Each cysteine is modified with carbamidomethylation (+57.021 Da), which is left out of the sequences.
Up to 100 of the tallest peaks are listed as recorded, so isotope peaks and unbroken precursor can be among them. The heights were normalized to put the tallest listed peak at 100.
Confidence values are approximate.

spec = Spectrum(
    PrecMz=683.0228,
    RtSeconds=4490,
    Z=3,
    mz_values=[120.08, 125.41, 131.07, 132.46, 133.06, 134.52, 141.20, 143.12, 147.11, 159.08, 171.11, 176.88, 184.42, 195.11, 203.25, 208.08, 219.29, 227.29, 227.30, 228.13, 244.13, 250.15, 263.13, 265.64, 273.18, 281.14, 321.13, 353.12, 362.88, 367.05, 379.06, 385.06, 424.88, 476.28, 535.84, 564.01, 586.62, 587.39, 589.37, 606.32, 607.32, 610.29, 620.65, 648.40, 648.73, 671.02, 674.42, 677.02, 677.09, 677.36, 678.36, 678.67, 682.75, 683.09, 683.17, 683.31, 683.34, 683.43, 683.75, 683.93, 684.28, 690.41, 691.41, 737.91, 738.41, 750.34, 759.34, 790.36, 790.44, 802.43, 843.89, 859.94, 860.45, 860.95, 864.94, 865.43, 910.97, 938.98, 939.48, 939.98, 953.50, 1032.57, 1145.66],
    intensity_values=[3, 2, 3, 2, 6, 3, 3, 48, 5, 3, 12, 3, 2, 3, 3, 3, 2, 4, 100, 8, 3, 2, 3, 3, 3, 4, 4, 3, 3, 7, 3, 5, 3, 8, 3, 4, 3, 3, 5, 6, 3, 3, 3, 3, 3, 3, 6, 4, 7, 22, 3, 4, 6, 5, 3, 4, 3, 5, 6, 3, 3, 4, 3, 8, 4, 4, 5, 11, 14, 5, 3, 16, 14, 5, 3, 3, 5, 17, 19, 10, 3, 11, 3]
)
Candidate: GLGTDEDTLIEILASRTN[Deamidated]K (very likely, 95%)
Modifications: deamidation on N18
Calculated mass: 2046.0481 Da
Precursor error: -0.7 ppm
Intensity explained: 42%
Protein: Annexin A1 (ANXA1, P04083)
Location: 129-147
Species: Homo sapiens
Residues the ladder does not order: G1-L2, D7-L9, E11-I12, S15-N18
Peak assignments:
ion	m/z
a2	143.12
y1	147.11
b2	171.11
b3	228.13
y2-H2O	244.13
y5	606.32
y16+++	607.32
parent-H2O+++	677.02
y6	677.36
y6 isotope	678.36
y13++	737.91
y13++ isotope	738.41
y7	790.44
y14++	802.43
y15++	859.94
y15++ isotope	860.45
y15++ 2nd isotope	860.95
y17++	938.98
y17++ isotope	939.48
y17++ 2nd isotope	939.98
y9	1032.57
y10	1145.66

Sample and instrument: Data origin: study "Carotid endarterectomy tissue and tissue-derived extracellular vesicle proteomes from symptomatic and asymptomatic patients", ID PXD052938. The sample under study is from Homo sapiens. For digestion, trypsin was used. Instrument and fragmentation method: Orbitrap Exploris 480, HCD.